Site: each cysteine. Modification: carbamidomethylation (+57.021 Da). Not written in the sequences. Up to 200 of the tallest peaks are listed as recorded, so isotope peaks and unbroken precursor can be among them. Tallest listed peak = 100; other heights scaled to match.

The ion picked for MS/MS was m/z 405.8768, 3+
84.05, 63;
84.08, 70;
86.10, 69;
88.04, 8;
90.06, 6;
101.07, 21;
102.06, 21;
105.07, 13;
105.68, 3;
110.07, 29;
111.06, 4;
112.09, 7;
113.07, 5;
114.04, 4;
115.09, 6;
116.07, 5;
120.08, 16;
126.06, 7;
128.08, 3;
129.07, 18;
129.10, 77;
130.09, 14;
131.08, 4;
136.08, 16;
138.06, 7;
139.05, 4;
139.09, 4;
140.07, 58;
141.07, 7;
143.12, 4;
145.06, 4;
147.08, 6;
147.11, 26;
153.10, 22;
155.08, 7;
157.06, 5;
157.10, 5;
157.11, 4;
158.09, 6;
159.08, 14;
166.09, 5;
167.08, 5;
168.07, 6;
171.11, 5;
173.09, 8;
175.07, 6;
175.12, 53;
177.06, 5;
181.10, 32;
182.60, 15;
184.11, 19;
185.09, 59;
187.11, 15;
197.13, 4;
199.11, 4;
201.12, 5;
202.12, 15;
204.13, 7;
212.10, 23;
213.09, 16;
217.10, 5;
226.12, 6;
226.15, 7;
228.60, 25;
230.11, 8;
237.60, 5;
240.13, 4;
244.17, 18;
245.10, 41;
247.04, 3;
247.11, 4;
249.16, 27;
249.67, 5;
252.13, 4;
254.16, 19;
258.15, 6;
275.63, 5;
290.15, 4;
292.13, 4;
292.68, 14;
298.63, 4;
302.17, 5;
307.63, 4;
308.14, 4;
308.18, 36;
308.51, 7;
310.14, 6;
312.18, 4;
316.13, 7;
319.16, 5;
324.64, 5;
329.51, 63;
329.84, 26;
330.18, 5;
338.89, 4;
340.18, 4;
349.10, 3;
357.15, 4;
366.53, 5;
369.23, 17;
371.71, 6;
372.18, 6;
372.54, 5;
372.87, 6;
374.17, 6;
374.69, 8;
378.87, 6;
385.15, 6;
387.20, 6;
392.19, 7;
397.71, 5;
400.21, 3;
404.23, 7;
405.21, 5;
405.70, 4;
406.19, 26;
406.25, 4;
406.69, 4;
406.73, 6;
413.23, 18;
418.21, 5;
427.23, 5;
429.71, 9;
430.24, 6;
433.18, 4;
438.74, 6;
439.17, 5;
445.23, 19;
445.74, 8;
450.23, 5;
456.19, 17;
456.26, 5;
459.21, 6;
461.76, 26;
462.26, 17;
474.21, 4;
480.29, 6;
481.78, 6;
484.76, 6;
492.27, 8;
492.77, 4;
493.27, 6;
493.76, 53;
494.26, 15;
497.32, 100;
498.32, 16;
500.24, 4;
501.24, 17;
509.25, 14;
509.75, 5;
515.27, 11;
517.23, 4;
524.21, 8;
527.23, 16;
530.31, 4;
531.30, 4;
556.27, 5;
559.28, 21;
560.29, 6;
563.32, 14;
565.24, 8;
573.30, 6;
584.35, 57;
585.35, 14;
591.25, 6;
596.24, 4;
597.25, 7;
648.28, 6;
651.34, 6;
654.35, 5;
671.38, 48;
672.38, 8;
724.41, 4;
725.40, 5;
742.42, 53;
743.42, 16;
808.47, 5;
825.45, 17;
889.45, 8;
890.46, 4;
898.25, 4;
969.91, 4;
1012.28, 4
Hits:
1) QTPM[+15.9949]ASSPRPK (prob. 99%)
Molecular formula: C50H86N16O17S | Precursor error: +0.7 ppm | Bonds covered: 8 of 10 | Protein: Heterochromatin protein 1-binding protein 3 (Hp1bp3, Q3TEA8) | Location: 152-162 | Species: Mus musculus | Order not shown by the fragments: Q1-T2, P8-R9
Ion assignments:
497.32: y4
129.10: y1-H2O
84.08: immonium K-NH3
329.51: y9+++
84.05: immonium Q-NH3
584.35: y5
493.76: y9++
742.42: y7
671.38: y6
249.16: y4++
329.84: y9+++ isotope
147.11: y1
461.76: y9-CH4SO++
212.10: b2-H2O
101.07: a1
445.23: y8++
413.23: y8-CH4SO++
244.17: y2
825.45: y8-CH4SO
462.26: y9-CH4SO++ isotope
456.19: b4-H2O
743.42: y7 isotope
498.32: y4 isotope
213.09: b2-NH3
527.23: b5-H2O
202.12: a2
494.26: y9++ isotope
292.68: y5++
130.09: y1-NH3
585.35: y5 isotope
230.11: b2
889.45: y8
672.38: y6 isotope
445.74: y8++ isotope
316.13: int. PM[+15.9949]A
112.09: immonium R-NH3
226.15: y2-H2O
480.29: y4-NH3
371.71: y7++
484.76: y9-H2O++
310.14: b3-NH3
249.67: y4++ isotope
725.40: y7-NH3
330.18: y9+++ 2nd isotope
724.41: y7-H2O
474.21: b4
890.46: y8 isotope

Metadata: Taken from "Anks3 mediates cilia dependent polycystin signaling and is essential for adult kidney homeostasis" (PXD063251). The sample under study is from Mus musculus. Sample details: strain: Pkd1 flox/flox; Pax8rtTA; TetOCre; material: primary kidney cell culture; extract: anti-Anks3 immunoprecipitate, 75 kDa gel band. Digest: trypsin. The measurements were made on Q Exactive Plus.